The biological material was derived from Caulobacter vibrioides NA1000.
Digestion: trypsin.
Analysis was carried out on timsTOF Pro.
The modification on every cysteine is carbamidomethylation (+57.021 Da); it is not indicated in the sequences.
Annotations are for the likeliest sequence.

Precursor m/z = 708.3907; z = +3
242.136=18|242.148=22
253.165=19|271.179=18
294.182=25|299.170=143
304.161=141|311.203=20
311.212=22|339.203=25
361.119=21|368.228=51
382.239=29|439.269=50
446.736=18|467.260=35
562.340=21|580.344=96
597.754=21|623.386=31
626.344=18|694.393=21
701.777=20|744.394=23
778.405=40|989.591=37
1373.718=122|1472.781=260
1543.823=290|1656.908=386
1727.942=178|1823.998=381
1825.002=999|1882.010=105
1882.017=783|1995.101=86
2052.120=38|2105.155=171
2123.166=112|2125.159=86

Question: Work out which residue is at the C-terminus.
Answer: Residue: arginine (R).

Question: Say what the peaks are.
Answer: 1825.002 = y17; 1882.017 = y18; 1656.908 = y15; 1543.823 = y14; 1472.781 = y13; 1727.942 = y16; 299.170 = b4; 304.161 = y2; 1373.718 = y12; 2123.166 = prec; 580.344 = b7; 1995.101 = y19; 439.269 = a6; 778.405 = y6; 2052.120 = y20; 467.260 = b6; 339.203 = int. LGPA; 242.148 = b3; 562.340 = b7-H2O

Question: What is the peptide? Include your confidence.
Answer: AGLGPALAVRPGGLDFVLDER (prob. 99%)

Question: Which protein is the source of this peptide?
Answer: ABC transporter, ATP-binding protein cydD (cydD, A0A0H3C5L2), residues 452 to 472.